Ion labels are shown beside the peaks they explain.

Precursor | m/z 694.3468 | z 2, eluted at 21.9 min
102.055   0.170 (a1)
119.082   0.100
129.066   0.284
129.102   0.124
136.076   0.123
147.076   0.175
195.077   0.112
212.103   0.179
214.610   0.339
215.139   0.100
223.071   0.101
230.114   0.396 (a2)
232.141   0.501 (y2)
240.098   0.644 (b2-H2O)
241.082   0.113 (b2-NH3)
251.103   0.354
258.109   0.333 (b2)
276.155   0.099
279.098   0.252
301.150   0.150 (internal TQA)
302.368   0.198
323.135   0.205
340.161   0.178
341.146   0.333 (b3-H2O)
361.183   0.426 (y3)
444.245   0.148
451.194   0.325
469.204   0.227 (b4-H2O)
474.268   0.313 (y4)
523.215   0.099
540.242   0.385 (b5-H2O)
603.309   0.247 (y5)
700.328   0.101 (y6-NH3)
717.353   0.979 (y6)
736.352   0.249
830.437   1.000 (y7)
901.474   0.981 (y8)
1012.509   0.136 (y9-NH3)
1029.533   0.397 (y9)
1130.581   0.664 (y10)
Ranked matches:
#1 EQTQALNEIEGR (0.99)
Calculated monoisotopic mass: 1386.6739 Da; Mass error: +3.7 ppm; Intensity explained: 69%; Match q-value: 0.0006; From protein: Dot/Icm T4SS effector LegC4 (legC4, A0AAN5T1Z5); Location: 349-360; Taxon: Legionella pneumophila; Neutral mass: 1386.679 Da

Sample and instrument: The biological material was derived from Legionella pneumophila. Digestion of the proteins employed trypsin. The fragmentation method was HCD, and the measurements were made on Q Exactive.